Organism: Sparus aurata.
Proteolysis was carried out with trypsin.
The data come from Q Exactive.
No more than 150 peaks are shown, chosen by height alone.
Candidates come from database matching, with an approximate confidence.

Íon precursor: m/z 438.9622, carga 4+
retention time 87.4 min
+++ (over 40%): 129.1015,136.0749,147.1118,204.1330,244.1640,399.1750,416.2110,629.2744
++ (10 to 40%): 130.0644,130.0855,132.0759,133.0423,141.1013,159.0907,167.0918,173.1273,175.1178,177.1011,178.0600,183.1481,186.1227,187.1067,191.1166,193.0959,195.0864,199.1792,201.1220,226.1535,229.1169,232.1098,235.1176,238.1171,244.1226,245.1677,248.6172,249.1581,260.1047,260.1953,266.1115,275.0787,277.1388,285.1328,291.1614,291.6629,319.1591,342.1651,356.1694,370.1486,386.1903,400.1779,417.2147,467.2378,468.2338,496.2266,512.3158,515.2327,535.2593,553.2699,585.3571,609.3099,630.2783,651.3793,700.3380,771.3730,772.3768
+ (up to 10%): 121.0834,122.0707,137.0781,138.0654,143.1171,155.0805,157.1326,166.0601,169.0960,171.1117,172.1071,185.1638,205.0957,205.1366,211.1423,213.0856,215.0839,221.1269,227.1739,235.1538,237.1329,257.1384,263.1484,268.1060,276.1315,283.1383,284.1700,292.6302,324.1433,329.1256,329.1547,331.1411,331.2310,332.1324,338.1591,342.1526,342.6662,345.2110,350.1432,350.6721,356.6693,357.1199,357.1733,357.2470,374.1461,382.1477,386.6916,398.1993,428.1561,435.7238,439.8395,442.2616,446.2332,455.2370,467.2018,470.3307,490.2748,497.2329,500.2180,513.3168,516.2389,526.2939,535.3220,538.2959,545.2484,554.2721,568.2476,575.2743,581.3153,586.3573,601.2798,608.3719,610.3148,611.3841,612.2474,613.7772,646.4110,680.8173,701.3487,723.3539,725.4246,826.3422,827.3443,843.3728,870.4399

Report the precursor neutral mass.
M = (m/z − 1.00728) × 4 = 1751.820 Da.

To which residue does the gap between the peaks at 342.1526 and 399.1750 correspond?
The separation is 57.0224, consistent with glycine (G) at residue mass 57.0215.

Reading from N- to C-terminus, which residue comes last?
K = lysine.

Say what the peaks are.
147.1118 [y1+] | 204.1330 [y2+] | 319.1591 [y3+] | 416.2110 [y4+] | 553.2699 [y5+] | 277.1388 [y5++] | 700.3380 [y6+] | 350.6721 [y6++] | 771.3730 [y7+] | 386.1903 [y7++] | 870.4399 [y8+] | 435.7238 [y8++] | 195.0864 [b2+] | 342.1526 [b3+] | 399.1750 [b4+] | 496.2266 [b5+] | 248.6172 [b5++] | 609.3099 [b6+] | 723.3539 [b7+] | 129.1015 [y1-H2O+] | 130.0855 [y1-NH3+] | 186.1227 [y2-H2O+] | 187.1067 [y2-NH3+] | 398.1993 [y4-H2O+] | 535.2593 [y5-H2O+] | 324.1433 [b3-H2O+] | 167.0918 [a2+] | 468.2338 [a5+] | 581.3153 [a6+] | 331.1411 [internal C(+57.02)VA] | 350.1432 [internal HPD] | 356.1694 [internal AFH] | 374.1461 [internal NC(+57.02)V] | 455.2370 [internal VAFH] | 133.0423 [immonium C(cam)] | 205.1366 [y2+ isotope] | 357.1733 [internal AFH isotope] | 386.6916 [y7++ isotope] | 400.1779 [b4+ isotope] | 417.2147 [y4+ isotope] | 497.2329 [b5+ isotope] | 554.2721 [y5+ isotope] | 610.3148 [b6+ isotope] | 772.3768 [y7+ isotope]

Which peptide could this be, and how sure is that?
GHFGPINC(+57.02)VAFHPDGK
Est. probability: 99%
Likely interfering peptide: GRDWNVDLIPK (3+), giving 244.1640 [y2+] | 329.1547 [b3+] | 357.2470 [y3+] | 470.3307 [y4+] | 515.2327 [b4+] | 585.3571 [y5+] | 629.2744 [b5+] | 843.3728 [b7+]